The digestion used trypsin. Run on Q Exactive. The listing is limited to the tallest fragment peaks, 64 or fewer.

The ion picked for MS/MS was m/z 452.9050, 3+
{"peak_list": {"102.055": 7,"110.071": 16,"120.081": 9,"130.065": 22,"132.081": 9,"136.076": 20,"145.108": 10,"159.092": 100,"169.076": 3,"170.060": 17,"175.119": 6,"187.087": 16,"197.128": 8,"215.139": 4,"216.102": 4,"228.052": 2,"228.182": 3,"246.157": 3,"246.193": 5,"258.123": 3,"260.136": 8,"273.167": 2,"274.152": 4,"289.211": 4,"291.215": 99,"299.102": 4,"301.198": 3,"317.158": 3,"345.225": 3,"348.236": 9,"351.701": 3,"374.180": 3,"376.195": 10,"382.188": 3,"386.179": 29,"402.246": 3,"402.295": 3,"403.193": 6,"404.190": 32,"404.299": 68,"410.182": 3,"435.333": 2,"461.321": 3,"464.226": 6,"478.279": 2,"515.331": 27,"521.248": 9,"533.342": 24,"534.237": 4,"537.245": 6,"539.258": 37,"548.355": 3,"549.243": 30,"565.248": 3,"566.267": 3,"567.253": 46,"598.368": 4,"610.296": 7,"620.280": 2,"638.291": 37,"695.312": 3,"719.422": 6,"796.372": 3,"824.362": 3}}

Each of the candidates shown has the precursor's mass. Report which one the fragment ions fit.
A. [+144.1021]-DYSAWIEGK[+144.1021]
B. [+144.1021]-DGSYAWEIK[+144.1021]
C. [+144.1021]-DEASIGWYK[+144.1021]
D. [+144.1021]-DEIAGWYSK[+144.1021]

B, [+144.1021]-DGSYAWEIK[+144.1021]. In terms of matched b and y ions, the counts are 3 for A, 10 for B, 2 for C and 2 for D.

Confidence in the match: 0.99
Marked peaks: 102.055 is imm. E, 136.076 is imm. Y, 145.108 is tag ion, 159.092 is imm. W, 258.123 is int(AW), 260.136 is b1, 291.215 is y1, 317.158 is b2, 351.701 is y4-NH3++, 376.195 is a3, 386.179 is b3-H2O, 404.190 is b3, 404.299 is y2, 515.331 is y3-H2O, 533.342 is y3, 539.258 is a4, 549.243 is b4-H2O, 567.253 is b4, 610.296 is a5, 620.280 is b5-H2O, 638.291 is b5, 719.422 is y4, 796.372 is a6, 824.362 is b6